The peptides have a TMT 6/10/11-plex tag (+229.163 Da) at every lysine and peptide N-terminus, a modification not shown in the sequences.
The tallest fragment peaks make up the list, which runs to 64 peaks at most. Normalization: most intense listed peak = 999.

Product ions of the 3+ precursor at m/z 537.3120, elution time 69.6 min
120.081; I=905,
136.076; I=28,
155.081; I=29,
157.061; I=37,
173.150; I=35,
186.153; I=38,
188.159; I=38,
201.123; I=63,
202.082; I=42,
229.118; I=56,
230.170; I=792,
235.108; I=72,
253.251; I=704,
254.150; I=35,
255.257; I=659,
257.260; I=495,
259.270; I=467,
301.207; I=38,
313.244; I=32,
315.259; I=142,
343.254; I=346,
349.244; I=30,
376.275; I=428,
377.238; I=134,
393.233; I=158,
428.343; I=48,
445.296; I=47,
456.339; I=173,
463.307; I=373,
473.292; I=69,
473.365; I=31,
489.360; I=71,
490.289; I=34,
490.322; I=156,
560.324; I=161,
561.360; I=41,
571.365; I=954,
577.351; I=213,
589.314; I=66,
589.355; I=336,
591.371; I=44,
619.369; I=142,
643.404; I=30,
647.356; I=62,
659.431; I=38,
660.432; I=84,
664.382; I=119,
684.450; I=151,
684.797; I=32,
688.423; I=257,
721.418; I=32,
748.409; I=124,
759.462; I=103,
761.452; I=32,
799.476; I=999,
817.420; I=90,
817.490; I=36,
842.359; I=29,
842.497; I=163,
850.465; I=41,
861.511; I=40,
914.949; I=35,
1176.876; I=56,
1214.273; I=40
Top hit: LIDLDFSNSK
Confidence: 99%
PTMs: only the fixed ones; Chemical formula: C67[13C]8H122N14[15N]2O22; Calculated monoisotopic mass: 1608.9129 Da; Mass error: +0.8 ppm; Bond coverage: 9 of 9; Neutral mass: 1608.914 Da; Order taken from the database: none
Peaks accounted for: 120.081 is immonium F | 201.123 is internal-ID-28 | 202.082 is internal-SN | 229.118 is internal-ID | 230.170 is cleaved tag | 235.108 is internal-FS | 315.259 is a_1 | 343.254 is b_1 | 376.275 is y_1 | 428.343 is a_2 | 445.296 is y_2-18 | 456.339 is b_2 | 463.307 is y_2 | 560.324 is y_3-17 | 571.365 is b_3 | 577.351 is y_3 | 647.356 is y_4-17 | 664.382 is y_4 | 684.450 is b_4 | 799.476 is b_5

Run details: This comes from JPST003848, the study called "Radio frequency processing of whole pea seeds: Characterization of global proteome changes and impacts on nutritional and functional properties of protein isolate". The sample was sourced from Lathyrus oleraceus subsp. oleraceus. Recorded for this sample: material: seed protein isolate. The proteins had been digested by trypsin. The instrument was Q Exactive.